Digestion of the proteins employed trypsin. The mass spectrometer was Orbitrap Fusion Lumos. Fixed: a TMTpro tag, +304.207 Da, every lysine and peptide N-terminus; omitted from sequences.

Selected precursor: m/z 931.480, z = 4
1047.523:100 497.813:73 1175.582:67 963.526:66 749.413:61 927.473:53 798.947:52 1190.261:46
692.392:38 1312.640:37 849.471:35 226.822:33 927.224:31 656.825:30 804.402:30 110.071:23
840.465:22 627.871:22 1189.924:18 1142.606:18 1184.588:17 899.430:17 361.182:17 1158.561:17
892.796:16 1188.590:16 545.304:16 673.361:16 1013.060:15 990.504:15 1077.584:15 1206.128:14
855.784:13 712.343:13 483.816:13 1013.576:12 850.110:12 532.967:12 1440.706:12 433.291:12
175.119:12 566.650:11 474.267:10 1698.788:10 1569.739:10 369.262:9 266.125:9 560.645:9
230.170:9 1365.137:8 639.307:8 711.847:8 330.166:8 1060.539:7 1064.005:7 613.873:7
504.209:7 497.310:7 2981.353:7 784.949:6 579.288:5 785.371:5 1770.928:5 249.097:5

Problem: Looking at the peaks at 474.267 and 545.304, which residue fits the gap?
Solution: The difference is 71.037, which corresponds to alanine (A), residue mass 71.037.

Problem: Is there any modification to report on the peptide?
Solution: No, nothing to report.

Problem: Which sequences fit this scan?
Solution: {"KQEPYENVTLDVEEQHQGSVMQALGER": "99%"}

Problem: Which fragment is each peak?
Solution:
- 110.07: immonium H
- 175.12: y1
- 266.13: int QH
- 330.17: int TLD
- 361.18: y3
- 369.26: b1 2+
- 433.29: b2 2+
- 474.27: y4
- 497.81: b3 2+
- 504.21: int PYEN
- 545.30: y5
- 579.29: y11-H2O 2+
- 627.87: b5 2+
- 656.83: y12 2+
- 673.36: y6
- 692.39: b6 2+
- 711.85: y13-H2O 2+
- 712.34: y13-NH3 2+
- 749.41: b7 2+
- 785.37: y14 2+
- 798.95: b8 2+
- 804.40: y7
- 840.47: b9-H2O 2+
- 849.47: b9 2+
- 850.11: b16 3+
- 892.80: b17 3+
- 899.43: y16 2+
- 927.22: p-NH3 4+
- 927.47: p-NH3 4+ isotope
- 963.53: b11 2+
- 990.50: y9
- 1013.06: b12 2+
- 1047.52: y10
- 1064.01: y19 2+
- 1077.58: b13 2+
- 1158.56: y11-NH3
- 1175.58: y11
- 1206.13: b15 2+
- 1312.64: y12
- 1365.14: y24 2+
- 1440.71: y13
- 1569.74: y14
- 1698.79: y15

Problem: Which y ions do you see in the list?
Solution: y1, y3, y4, y5, y6, y7, y9, y10, y11, y12, y13, y14, y15, y16, y19 and y24.

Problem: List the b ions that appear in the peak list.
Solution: b1, b2, b3, b5, b6, b7, b8, b9, b11, b12, b13, b15, b16 and b17.